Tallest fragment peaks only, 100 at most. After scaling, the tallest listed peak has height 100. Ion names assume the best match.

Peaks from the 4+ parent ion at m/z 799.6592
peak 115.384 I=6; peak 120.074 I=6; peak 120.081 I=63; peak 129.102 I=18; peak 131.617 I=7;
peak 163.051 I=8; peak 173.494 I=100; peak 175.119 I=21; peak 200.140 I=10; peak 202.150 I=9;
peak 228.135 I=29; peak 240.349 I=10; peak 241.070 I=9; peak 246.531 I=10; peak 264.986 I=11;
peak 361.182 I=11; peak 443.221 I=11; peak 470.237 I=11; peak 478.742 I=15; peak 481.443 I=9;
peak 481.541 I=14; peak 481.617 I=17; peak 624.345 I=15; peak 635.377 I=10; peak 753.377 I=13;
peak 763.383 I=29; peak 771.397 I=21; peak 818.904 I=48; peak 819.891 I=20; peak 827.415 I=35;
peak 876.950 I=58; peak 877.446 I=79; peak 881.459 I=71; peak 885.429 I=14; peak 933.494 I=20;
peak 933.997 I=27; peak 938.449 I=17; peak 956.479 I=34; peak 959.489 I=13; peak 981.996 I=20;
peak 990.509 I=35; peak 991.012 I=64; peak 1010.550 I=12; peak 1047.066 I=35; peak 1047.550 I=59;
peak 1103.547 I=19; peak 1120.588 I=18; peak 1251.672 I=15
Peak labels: Imm-F (120.081), y1 (175.119), int LN-CO (200.140), int LN (228.135), y3 (361.182), b8²⁺ (443.221), b9-NH3²⁺ (470.237), b9²⁺ (478.742), b6-H2O (624.345), b7-H2O (753.377), y12²⁺ (763.383), b7 (771.397), y13-NH3²⁺ (818.904), y13²⁺ (827.415), y14²⁺ (876.950), y14²⁺ M+1 (877.446), y7 (881.459), b8 (885.429), y15²⁺ (933.494), y15²⁺ M+1 (933.997), b9-H2O (938.449), b9 (956.479), y16-NH3²⁺ (981.996), y16²⁺ (990.509), y16²⁺ M+1 (991.012), y17²⁺ (1047.066), b10 (1103.547), y18²⁺ (1120.588), y10 (1251.672)
Matches:
  EVKGDLENAFLNLVQC(cm)IQNKPLYFADR, very high
Mods: carboxymethylation on C16 | Monoisotopic mass: 3194.6070 Da | Mass error: +0.2 ppm | Bonds covered: 13 of 26 | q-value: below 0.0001 | Source protein: Annexin A2 (ANXA2, P07355) | Position in protein: 247-273 | Species: Homo sapiens | Order not shown by the fragments: E1-E7, C16-I17, Q18-K20, P21-F24, A25-D26

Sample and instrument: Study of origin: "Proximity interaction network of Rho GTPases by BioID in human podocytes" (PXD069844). Sample from Homo sapiens. Conditions of this sample: material: immortalized podocytes, streptavidin pulldown; treatment: BioID bait Cdc42; genotype: wild type. Peptides were produced with trypsin as the protease. Instrument of acquisition: Orbitrap Fusion.